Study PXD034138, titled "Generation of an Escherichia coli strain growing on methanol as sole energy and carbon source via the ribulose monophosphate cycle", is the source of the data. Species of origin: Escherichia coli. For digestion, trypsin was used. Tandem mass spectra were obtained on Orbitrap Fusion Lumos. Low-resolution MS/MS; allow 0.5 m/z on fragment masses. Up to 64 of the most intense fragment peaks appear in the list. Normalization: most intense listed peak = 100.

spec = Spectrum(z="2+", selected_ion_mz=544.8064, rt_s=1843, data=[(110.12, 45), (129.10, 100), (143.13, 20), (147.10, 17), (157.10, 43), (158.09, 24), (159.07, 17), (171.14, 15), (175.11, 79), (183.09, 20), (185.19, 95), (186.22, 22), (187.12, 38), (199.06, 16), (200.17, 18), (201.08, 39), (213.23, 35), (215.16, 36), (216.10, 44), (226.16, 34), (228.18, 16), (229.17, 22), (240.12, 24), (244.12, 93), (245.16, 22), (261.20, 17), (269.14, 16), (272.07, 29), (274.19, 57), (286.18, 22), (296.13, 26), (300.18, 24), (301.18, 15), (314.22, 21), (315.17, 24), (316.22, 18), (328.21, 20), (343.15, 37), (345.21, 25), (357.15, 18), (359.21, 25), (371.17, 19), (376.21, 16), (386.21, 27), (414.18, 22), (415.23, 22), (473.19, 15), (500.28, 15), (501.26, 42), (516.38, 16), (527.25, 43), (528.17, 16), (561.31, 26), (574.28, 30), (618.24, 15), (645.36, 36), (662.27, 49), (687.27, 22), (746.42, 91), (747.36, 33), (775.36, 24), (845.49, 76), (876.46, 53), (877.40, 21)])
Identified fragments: 157.10: y(1)-H2O; 175.11: y(1); 216.10: a(2); 244.12: b(2); 286.18: y(2)-NH3; 315.17: a(3); 343.15: b(3); 473.19: y(4); 574.28: y(5); 645.36: y(6); 687.27: b(7); 746.42: y(7); 747.36: y(7) M+1; 845.49: y(8)
Peptide call: NEVTATAVKR (almost certain, 99%)
PTMs: none
Molecular formula: C45H81N15O16
Monoisotopic mass: 1087.5986 Da
Intensity explained: 31%
Backbone bonds with an ion: 7 of 9
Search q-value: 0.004
Observed mass: 1087.598 Da
Peptide ends: one end was not made by the enzyme
Residues whose order the peaks leave open: N1-E2, V8-K9